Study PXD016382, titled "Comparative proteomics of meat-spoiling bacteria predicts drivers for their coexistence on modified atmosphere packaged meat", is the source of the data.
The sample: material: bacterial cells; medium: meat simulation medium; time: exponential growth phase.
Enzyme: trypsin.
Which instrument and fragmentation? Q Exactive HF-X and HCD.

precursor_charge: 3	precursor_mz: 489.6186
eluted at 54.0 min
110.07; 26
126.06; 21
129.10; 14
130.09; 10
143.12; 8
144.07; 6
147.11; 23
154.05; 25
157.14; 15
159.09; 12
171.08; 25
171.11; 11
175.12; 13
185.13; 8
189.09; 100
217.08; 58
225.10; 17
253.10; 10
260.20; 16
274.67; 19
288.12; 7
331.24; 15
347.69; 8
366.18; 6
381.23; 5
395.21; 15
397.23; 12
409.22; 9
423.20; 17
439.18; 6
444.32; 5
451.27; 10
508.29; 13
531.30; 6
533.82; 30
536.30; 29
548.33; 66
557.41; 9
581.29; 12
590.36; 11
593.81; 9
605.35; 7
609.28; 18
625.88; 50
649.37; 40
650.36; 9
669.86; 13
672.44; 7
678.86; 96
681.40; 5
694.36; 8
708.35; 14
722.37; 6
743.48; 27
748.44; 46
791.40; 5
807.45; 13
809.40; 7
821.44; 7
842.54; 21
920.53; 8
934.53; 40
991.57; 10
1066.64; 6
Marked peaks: 147.11 y1+ +K | 260.20 y2+ +L | 331.24 y3+ +A | 444.32 y4+ +I | 557.41 y5+ +L | 672.44 y6+ +D | 743.48 y7+ +A | 842.54 y8+ +V | 1066.64 y10+ +SH | 533.82 y10++ | 590.36 y11++ +L | 625.88 y12++ +A | 217.08 b2+ +SE | 288.12 b3+ +A | 129.10 y1-H2O+ | 130.09 y1-NH3+ | 681.40 y13-H2O++ | 189.09 a2+ | 395.21 internal SHVA | 409.22 internal ALSH | 423.20 internal HVAD | 110.07 imm H
Best hit: SEALSHVADLIALK (confidence 99%)
Modified residues: none; Theoretical neutral mass: 1465.8140 Da; Error: +13.6 ppm; Matched intensity: 40%; Cleavages seen: 11 of 13; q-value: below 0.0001; Precursor neutral mass: 1465.834 Da; Order taken from the database: S1-E2, S5-H6
Probably co-isolated: IGLDHWVTPYLR [z=3] - 171.11 b2+ | 175.12 y1+ | 451.27 y3+ | 548.33 y4+ | 649.37 y5+ | 722.37 b6+ | 748.44 y6+ | 821.44 b7+ | 934.53 y7+